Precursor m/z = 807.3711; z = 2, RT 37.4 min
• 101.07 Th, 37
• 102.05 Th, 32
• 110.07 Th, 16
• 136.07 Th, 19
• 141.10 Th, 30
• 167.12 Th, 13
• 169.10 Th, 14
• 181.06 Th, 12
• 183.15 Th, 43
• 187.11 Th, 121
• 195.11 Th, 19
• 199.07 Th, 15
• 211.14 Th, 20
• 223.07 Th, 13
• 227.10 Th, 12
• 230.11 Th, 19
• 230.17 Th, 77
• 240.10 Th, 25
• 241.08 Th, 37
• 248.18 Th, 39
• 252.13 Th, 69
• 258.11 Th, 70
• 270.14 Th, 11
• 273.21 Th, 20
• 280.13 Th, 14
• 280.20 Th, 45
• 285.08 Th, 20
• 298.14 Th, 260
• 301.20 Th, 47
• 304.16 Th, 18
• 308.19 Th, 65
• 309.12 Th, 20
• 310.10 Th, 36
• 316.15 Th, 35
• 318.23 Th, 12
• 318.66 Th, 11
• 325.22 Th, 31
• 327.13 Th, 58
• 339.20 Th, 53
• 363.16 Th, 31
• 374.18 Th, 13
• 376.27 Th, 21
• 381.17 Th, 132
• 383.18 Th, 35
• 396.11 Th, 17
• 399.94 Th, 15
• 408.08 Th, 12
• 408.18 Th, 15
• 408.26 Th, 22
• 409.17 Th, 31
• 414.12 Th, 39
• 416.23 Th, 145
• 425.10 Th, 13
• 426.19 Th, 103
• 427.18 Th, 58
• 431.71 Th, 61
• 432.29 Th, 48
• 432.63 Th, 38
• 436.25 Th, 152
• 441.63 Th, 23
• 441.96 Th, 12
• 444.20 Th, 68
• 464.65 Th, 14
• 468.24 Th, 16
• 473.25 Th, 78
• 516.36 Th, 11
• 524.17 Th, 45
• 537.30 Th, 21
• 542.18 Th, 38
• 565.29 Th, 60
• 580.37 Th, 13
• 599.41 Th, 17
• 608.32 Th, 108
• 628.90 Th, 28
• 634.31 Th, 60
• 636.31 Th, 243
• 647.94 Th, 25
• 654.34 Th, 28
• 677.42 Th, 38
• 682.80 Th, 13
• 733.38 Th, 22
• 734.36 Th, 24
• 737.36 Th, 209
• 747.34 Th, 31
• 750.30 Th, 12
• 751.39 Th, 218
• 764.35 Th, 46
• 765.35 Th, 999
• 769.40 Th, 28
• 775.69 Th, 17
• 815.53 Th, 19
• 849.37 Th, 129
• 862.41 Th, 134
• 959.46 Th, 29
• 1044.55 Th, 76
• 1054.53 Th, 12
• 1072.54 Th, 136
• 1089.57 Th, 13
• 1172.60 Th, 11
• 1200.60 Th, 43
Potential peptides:
1) (+229.16)-ADGYEPPIQES(+79.97)V (99%)
PTMs: a TMT 6/10/11-plex tag on the N-terminus and phosphorylation on S11 | Calculated mass: 1612.7225 Da | Bonds covered: 10 of 11 | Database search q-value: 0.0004 | Protein match: Small ribosomal subunit protein eS1 (rps3a, Q6PBY1) | Residues: 256-267 | Taxon: Danio rerio | Observed mass: 1612.728 Da | Residues the ladder does not order: S11-V12
Peaks accounted for: immonium Q 101.07, immonium E 102.05, immonium Y 136.07, int(PP-CO) 167.12, int(PI-CO) 183.15, y2-H3PO4 187.11, int(PP) 195.11, int(PI) 211.14, int(EP) 227.10, int(QE-CO) 230.11, tag ion 230.17, int(QE-H2O) 240.10, int(QE) 258.11, a1 273.21, y2 285.08, b1 301.20, int(PPI) 308.19, y3-H3PO4 316.15, int(PIQ) 339.20, y3-H2O 396.11, y3 414.12, b2 416.23, int(QES(+79.97)) 425.10, int(PPIQ) 436.25, y4-H3PO4 444.20, int(PIQE) 468.24, b3 473.25, y4-H2O 524.17, y4 542.18, int(PPIQE) 565.29, a4 608.32, b4 636.31, y6-H3PO4 654.34, a5 737.36, b5-H2O 747.34, y7-H3PO4 751.39, b5 765.35, y7 849.37, b6 862.41, b7 959.46, a8 1044.55, b8-H2O 1054.53, b8 1072.54, a9 1172.60, b9 1200.60

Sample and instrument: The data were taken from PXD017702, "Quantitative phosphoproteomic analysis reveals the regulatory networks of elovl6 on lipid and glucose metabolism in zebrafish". The sample was obtained from Danio rerio. Sample conditions: material: liver; extract: IMAC phosphopeptide enrichment; tmt mix: wild type and elovl6 knockout livers. Protein cleavage by trypsin. Acquisition: HCD on Q Exactive Plus.